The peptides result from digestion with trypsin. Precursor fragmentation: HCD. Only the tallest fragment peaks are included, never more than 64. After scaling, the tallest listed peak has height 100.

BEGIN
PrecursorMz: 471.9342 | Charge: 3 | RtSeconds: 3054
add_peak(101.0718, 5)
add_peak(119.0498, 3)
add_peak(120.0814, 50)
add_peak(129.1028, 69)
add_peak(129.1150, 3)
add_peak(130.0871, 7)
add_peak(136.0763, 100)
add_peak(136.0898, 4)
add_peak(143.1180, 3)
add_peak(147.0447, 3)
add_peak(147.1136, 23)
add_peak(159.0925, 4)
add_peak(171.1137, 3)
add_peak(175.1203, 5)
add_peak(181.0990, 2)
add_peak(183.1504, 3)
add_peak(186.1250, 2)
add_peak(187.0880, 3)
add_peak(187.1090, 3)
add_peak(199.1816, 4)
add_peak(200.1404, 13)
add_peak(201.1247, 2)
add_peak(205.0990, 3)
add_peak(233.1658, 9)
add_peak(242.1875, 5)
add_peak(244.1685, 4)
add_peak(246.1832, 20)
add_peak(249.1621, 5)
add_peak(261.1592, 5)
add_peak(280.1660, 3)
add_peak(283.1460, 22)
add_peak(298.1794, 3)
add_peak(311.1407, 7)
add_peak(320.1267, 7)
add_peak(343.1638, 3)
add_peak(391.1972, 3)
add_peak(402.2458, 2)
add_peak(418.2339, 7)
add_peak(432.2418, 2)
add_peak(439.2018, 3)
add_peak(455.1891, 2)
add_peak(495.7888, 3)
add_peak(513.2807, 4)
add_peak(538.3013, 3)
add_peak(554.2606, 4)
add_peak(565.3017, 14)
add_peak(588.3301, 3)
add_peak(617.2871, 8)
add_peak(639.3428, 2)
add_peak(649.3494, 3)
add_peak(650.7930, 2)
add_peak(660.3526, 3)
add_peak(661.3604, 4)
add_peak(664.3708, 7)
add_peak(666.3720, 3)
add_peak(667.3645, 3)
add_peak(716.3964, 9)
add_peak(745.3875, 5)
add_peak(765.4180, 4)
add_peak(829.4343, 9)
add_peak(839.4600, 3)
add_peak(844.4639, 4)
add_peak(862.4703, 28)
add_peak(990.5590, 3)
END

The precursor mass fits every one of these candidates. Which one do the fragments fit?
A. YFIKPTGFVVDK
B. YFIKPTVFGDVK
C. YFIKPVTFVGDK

B = YFIKPTVFGDVK.

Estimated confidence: 99%
Annotated peaks: y1 at 147.11; y2 at 246.18; y4 at 418.23; y5 at 565.30; y6 at 664.37; y7 at 765.42; y8 at 862.47; y9 at 990.56; y9 2+ at 495.79; b2 at 311.14; y1-H2O at 129.10; y1-NH3 at 130.09; y8-H2O at 844.46; a2 at 283.15; int. TV at 201.12; int. FG at 205.10; int. FI-CO at 233.17; int. IK at 242.19; int. FI at 261.16; int. PTV-H2O at 280.17; int. PTV at 298.18; int. FGD at 320.13; imm. F at 120.08; imm. Y at 136.08